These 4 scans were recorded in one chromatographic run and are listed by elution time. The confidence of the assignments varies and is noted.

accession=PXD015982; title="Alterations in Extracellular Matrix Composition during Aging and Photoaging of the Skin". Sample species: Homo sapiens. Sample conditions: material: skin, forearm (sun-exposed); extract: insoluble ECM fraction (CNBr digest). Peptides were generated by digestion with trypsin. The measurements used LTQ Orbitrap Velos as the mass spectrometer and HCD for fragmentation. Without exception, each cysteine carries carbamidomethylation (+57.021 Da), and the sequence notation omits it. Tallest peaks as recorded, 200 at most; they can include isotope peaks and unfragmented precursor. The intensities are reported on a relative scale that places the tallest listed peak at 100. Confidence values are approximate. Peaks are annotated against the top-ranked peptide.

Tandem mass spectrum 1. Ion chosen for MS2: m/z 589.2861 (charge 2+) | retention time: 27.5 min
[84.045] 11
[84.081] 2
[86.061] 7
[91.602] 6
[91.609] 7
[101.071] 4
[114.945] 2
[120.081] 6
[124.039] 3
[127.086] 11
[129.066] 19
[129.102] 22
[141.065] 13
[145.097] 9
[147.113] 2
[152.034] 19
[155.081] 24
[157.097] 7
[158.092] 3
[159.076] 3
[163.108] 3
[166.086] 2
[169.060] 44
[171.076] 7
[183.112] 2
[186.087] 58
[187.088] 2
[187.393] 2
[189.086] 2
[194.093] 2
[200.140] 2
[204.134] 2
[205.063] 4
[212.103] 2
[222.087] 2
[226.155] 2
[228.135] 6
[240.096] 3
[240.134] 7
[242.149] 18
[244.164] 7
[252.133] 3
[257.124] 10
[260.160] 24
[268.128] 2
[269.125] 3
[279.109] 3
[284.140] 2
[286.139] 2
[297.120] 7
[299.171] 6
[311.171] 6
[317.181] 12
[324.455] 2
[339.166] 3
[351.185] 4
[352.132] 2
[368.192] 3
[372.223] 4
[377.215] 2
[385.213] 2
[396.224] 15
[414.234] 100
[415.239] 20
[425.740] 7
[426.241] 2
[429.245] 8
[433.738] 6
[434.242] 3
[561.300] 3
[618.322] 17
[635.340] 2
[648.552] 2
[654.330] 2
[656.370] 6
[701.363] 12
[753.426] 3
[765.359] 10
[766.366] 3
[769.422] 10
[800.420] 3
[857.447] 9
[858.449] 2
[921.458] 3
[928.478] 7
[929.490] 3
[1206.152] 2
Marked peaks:
414.234: y4
186.087: b2
169.060: b2-NH3
155.081: internal PG
260.160: y2
129.102: y1-H2O
415.239: y4 iso1
129.066: internal AG
242.149: y2-H2O
618.322: y6
396.224: y4-H2O
701.363: y7-CH4SO
317.181: y3
84.045: Imm-Q-NH3
127.086: internal PG-CO
765.359: y7
257.124: b3
857.447: y9-CH4SO
171.076: internal GP[+15.9949]
297.120: b4-NH3
157.097: internal GV
120.081: Imm-F
228.135: internal AGV
299.171: y3-H2O
101.071: Imm-Q
205.063: internal M[+15.9949]G
158.092: a2
921.458: y9
561.300: y5
240.096: b3-NH3
766.366: y7 iso1
858.449: y9-CH4SO iso1
268.128: internal PGP[+15.9949]
352.132: internal M[+15.9949]GF
84.081: Imm-K-NH3
147.113: y1
Possible peptides: {"GQAGVM[+15.9949]GFPGP[+15.9949]K": "tentative", "GQAGVM[+15.9949]GFP[+15.9949]GPK": "doubtful"}
The peaks do not settle the modification site.

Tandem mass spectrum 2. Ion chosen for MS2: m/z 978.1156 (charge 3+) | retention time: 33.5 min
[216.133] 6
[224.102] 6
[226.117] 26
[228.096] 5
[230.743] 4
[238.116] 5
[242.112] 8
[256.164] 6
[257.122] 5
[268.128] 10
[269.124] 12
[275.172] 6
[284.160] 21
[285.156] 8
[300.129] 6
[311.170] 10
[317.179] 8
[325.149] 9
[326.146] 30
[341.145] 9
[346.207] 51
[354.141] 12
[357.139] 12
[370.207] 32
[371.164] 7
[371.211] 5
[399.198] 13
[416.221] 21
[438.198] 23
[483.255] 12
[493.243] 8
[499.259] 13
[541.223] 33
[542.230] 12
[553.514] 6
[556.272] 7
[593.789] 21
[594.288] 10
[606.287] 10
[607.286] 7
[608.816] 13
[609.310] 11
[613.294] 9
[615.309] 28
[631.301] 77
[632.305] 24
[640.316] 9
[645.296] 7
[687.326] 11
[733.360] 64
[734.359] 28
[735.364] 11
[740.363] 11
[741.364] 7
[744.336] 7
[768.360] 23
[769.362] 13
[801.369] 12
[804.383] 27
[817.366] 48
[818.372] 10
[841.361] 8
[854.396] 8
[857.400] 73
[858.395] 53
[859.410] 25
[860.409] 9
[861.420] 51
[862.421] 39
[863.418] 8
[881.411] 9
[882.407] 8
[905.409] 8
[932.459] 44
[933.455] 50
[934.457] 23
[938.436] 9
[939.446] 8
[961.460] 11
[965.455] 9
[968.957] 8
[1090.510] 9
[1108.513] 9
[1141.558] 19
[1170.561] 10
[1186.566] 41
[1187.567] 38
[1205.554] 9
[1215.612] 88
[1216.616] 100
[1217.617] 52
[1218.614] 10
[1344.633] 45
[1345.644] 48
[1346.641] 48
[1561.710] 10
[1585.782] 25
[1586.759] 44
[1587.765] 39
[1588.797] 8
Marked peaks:
631.301: y7
346.207: y4
817.366: y9
1186.566: y13
1187.567: y13 iso1
632.305: y7 iso1
438.198: b5
593.789: y13++
818.372: y9 iso1
594.288: y13++ iso1
613.294: y7-H2O
1108.513: b13
341.145: b4
1205.554: b14
275.172: y3
Possible peptides: {"GEPGPP[+15.9949]GPAGFAGPP[+15.9949]GADGQP[+15.9949]GAKGEP[+15.9949]GDAGAK": "doubtful"}

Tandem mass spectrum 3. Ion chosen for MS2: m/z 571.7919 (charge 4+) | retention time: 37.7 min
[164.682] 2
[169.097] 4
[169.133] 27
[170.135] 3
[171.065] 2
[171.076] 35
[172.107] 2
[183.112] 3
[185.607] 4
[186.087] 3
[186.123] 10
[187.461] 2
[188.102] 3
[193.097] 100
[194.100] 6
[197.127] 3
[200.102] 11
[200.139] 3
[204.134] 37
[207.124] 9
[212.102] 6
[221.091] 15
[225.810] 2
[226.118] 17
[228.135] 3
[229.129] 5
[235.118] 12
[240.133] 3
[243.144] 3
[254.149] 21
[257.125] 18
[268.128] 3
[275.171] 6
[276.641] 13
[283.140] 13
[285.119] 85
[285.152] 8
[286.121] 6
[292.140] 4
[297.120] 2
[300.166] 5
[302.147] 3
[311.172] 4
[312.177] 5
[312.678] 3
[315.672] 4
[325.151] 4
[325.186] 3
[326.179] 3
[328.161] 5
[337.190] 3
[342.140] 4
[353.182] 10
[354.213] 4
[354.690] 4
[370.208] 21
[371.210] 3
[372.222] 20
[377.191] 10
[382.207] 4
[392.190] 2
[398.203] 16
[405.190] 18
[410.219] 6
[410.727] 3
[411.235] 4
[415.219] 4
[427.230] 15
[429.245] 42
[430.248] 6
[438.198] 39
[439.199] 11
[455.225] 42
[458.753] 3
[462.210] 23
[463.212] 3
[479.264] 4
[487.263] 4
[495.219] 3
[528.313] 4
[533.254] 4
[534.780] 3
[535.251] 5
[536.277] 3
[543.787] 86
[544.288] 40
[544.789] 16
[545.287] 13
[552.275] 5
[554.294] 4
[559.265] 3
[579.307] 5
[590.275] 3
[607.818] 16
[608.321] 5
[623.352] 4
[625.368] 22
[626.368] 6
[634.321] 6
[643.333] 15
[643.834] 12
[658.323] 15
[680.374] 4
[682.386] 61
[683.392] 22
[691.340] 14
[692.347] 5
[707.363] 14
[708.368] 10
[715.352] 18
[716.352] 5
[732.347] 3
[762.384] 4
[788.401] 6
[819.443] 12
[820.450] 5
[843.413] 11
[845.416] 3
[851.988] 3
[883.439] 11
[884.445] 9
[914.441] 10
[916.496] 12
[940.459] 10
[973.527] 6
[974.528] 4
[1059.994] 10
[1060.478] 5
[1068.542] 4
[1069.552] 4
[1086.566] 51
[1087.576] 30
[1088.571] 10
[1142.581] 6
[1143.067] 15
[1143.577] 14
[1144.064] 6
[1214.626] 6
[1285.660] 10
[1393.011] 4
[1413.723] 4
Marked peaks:
193.097: a2
543.787: y12++
285.119: internal P[+15.9949]GN
682.386: y8
1086.566: y12
455.225: internal P[+15.9949]GNIG
429.245: y5
544.288: y12++ iso1
204.134: y2
171.076: internal P[+15.9949]G
1087.576: y12 iso1
169.133: internal PV-CO
462.210: internal P[+15.9949]GPHG
625.368: y7
683.392: y8 iso1
254.149: internal GPV
372.222: y4
257.125: internal GAAG
405.190: internal P[+15.9949]GPH
226.118: internal GPA
544.789: y12++ iso2
398.203: internal P[+15.9949]GNI
607.818: y14++
221.091: b2
643.333: y15++
707.363: y17++
283.140: internal GPAG
545.287: y12++ iso3
643.834: y15++ iso1
916.496: y10
235.118: internal PH
819.443: y9
200.102: internal GAA
1285.660: y15
1088.571: y12 iso2
186.123: y2-H2O
207.124: internal PH-CO
275.171: y3
430.248: y5 iso1
194.100: a2 iso1
973.527: y11
286.121: internal P[+15.9949]GN iso1
1142.581: precursor++
626.368: y7 iso1
1214.626: y14
552.275: internal P[+15.9949]GNIGP
820.450: y9 iso1
579.307: y13++
608.321: y14++ iso1
1413.723: y17
528.313: y6
974.528: y11 iso1
311.172: internal GPVG
354.213: y4-H2O
169.097: internal PA
382.207: internal NIGP
479.264: internal PVGPAG
292.140: internal GPH
487.263: y11++
325.186: internal PVGA
197.127: internal PV
200.139: internal NI-CO
170.135: internal PV-CO iso1
228.135: internal NI
458.753: y10++
268.128: internal P[+15.9949]GP
463.212: internal P[+15.9949]GPHG iso1
559.265: internal P[+15.9949]GPHGP
Possible peptides: {"GYP[+15.9949]GNIGPVGAAGAP[+15.9949]GPHGPVGPAGK": "leaning"}

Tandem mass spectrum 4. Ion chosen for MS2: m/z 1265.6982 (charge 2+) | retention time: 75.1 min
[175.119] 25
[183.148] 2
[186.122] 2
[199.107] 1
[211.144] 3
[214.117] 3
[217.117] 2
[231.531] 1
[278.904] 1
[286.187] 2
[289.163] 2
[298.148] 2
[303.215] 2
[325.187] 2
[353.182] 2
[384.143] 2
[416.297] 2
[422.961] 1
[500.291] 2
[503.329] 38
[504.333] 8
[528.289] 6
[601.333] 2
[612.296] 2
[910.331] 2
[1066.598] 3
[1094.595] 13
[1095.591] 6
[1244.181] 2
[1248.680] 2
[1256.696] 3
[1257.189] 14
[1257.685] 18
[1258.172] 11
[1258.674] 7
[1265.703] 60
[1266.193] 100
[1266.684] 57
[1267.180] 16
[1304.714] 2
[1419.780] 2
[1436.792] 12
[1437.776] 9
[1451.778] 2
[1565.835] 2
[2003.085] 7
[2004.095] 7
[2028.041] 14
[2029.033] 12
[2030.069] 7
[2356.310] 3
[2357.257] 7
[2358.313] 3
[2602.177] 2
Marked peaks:
503.329: y4
175.119: y1
1257.685: precursor-NH3++ iso1
1257.189: precursor-NH3++
2028.041: b18
1094.595: b10
2029.033: b18 iso1
1436.792: y12
504.333: y4 iso1
2003.085: y17
2004.095: y17 iso1
528.289: b5
1095.591: b10 iso1
1066.598: a10
1256.696: precursor-H2O++
214.117: b2
211.144: internal PI
325.187: internal PIN
1565.835: y13
183.148: internal PI-CO
500.291: a5
1304.714: b12
186.122: a2
1451.778: b13
1419.780: y12-NH3
286.187: y2-NH3
416.297: y3
303.215: y2
601.333: y5-NH3
Possible peptides: {"NVGTRPINLEPIFQGYIDSLKR": "fairly confident"}
Mods: none | Precursor mass error: +4.5 ppm